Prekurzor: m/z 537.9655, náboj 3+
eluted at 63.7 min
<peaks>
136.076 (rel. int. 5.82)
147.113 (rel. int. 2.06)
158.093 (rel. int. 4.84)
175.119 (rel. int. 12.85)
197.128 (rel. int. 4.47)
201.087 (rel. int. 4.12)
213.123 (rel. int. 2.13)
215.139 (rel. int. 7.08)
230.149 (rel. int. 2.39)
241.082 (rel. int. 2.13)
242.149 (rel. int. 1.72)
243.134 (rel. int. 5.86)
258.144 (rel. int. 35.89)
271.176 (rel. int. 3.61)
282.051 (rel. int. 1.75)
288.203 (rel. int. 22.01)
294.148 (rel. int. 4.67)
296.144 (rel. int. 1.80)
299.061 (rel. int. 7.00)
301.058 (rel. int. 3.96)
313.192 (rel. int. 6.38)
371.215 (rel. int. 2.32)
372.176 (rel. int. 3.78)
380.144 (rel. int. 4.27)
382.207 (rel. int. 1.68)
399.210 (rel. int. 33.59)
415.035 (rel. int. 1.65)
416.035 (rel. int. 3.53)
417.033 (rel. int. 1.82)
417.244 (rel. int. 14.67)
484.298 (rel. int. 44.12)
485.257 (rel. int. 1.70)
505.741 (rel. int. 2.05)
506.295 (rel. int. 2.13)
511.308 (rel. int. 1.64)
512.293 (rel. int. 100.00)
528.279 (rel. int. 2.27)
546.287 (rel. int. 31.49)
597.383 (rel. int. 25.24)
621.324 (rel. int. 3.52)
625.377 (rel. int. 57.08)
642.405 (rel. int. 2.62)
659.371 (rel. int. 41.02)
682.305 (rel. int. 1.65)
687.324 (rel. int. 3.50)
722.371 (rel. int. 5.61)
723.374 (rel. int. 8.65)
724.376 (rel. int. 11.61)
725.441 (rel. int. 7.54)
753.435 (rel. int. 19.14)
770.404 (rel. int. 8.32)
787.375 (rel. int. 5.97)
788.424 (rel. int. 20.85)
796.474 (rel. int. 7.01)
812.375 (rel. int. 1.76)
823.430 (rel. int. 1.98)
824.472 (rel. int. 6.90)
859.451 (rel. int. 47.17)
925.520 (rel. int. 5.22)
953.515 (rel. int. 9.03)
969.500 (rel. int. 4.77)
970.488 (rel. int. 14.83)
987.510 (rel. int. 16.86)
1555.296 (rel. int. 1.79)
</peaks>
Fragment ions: 175.119: y1+ | 288.203: y2+ | 417.244: y3+ | 546.287: y4+ | 659.371: y5+ | 859.451: y7+ | 987.510: y8+ | 399.210: b3+ | 512.293: b4+ | 625.377: b5+ | 313.192: b5++ | 753.435: b6+ | 824.472: b7+ | 953.515: b8+ | 158.093: y1-NH3+ | 271.176: y2-NH3+ | 528.279: y4-H2O+ | 770.404: y6-H2O+ | 969.500: y8-H2O+ | 970.488: y8-NH3+ | 485.257: y8-H2O++ | 371.215: a3+ | 484.298: a4+ | 597.383: a5+ | 725.441: a6+ | 796.474: a7+ | 925.520: a8+ | 201.087: internal AE | 215.139: internal EI-CO | 242.149: internal LQ | 243.134: internal EI | 372.176: internal EIE
Sequences that fit:
* [Carbamidomethyl]-RANLLQAEIEELR (medium)

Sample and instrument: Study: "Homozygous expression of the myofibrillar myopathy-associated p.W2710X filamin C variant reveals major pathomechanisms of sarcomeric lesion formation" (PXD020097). Sample organism: Mus musculus. Experimental condition: material: soleus muscle fiber sarcoplasm, laser-microdissected; extract: tryptic digest. The proteins underwent trypsin digestion. Spectra were acquired on Q Exactive.